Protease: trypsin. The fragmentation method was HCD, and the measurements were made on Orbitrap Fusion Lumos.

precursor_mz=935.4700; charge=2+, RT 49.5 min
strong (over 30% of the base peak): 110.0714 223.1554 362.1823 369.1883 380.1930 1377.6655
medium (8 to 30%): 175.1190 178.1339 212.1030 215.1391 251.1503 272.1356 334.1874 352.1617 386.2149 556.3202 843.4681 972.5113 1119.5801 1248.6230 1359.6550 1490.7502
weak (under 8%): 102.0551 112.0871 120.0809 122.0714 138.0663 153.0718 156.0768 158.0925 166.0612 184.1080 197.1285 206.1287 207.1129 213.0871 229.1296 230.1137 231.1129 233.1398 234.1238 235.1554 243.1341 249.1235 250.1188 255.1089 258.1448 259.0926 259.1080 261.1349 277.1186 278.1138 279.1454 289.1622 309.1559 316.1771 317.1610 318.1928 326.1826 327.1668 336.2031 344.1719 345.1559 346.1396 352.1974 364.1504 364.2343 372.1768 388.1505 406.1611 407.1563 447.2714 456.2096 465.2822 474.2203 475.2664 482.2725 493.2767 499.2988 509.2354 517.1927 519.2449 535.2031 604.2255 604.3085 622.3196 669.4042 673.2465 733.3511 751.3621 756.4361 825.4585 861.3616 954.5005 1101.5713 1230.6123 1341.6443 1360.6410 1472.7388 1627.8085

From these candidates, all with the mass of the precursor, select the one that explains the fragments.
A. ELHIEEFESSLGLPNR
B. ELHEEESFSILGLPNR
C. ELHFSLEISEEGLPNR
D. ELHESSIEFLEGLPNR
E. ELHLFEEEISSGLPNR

A, that is, ELHIEEFESSLGLPNR.

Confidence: high, 99%
Ions assigned: y(1) +R (175.1190), y(2) +N (289.1622), y(3) +P (386.2149), y(4) +L (499.2988), y(5) +G (556.3202), y(6) +L (669.4042), y(7) +S (756.4361), y(8) +S (843.4681), y(9) +E (972.5113), y(10) +F (1119.5801), y(11) +E (1248.6230), y(12) +E (1377.6655), y(13) +I (1490.7502), y(14) +H (1627.8085), b(2) +EL (243.1341), b(3) +H (380.1930), b(4) +I (493.2767), b(5) +E (622.3196), b(6) +E (751.3621), y(1)-NH3 (158.0925), y(2)-NH3 (272.1356), y(3)-NH3 (369.1883), y(4)-NH3 (482.2725), y(8)-H2O (825.4585), y(9)-H2O (954.5005), y(10)-H2O (1101.5713), y(11)-H2O (1230.6123), y(12)-H2O (1359.6550), y(12)-NH3 (1360.6410), y(13)-H2O (1472.7388), b(3)-H2O (362.1823), b(4)-H2O (475.2664), b(5)-H2O (604.3085), b(6)-H2O (733.3511), a(1) (102.0551), a(2) (215.1391), a(3) (352.1974), a(4) (465.2822), PN-CO internal (184.1080), PN internal (212.1030), LH-CO internal (223.1554), EF-CO internal (249.1235), LH internal (251.1503), SLG internal (258.1448), EE internal (259.0926), EF-H2O internal (259.1080), EF internal (277.1186), FES-H2O internal (346.1396), FES internal (364.1504), LHI internal (364.2343), IEE internal (372.1768), EEF-H2O internal (388.1505), EEF internal (406.1611), HIEE internal (509.2354), IEEF internal (519.2449), EEFE internal (535.2031), immonium H (110.0714), immonium R-NH3 (112.0871), immonium F (120.0809)